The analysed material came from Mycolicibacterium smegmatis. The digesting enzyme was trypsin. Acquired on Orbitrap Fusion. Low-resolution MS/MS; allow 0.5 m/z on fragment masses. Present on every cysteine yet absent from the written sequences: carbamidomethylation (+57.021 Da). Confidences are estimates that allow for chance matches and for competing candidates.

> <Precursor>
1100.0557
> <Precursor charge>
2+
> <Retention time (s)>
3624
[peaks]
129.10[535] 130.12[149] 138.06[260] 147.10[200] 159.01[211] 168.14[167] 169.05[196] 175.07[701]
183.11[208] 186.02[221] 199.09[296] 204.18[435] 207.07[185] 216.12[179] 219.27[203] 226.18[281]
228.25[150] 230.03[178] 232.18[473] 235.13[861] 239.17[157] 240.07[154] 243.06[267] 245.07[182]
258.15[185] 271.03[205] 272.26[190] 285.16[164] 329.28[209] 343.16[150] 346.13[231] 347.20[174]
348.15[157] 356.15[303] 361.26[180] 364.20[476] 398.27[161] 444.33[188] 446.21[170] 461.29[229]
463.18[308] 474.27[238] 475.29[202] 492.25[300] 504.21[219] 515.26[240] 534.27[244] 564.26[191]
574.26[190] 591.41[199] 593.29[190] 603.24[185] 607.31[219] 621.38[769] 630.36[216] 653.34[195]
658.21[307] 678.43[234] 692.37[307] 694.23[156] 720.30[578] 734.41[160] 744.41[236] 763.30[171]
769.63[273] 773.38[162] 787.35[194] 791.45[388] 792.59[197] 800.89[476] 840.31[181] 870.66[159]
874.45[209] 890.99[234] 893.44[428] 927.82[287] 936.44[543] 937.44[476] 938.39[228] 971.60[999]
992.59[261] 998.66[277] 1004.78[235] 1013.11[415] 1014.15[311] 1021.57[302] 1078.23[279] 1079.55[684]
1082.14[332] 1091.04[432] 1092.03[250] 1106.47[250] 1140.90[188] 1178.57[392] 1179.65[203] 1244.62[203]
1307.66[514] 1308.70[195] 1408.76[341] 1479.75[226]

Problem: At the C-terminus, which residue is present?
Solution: Arginine, written R.

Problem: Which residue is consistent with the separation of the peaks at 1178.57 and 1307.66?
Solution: The observed gap, 129.09, agrees with the residue mass of glutamate (E), 129.04.

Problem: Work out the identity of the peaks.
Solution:
| m/z | ion |
|---|---|
| 971.60 | y18++ |
| 621.38 | b6 |
| 175.07 | y1 |
| 1079.55 | y10 |
| 720.30 | b7 |
| 129.10 | a2 |
| 1307.66 | y12 |
| 1091.04 | precursor-H2O++ |
| 893.44 | y8 |
| 1013.11 | b20++ or y19-H2O++ |
| 1178.57 | y11 |
| 791.45 | b8 |
| 1408.76 | y13 |
| 692.37 | a7 |
| 1021.57 | b10 |
| 492.25 | b5 |
| 992.59 | y9 |
| 474.27 | b5-H2O |
| 678.43 | y6 |
| 1479.75 | y14 |
| 607.31 | y5 |
| 874.45 | b9-H2O |
| 1179.65 | y11 isotope |
| 792.59 | b8 isotope |
| 1308.70 | y12 isotope |
| 593.29 | a6 |
| 258.15 | b3 |
| 603.24 | b6-H2O |
| 773.38 | b8-H2O |

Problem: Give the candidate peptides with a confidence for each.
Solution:
1. VGTPHEVATEVSVNTAFGVER - secure

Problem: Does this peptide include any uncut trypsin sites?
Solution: No missed cleavages.

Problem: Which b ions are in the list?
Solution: b3, b5, b6, b7, b8 and b10.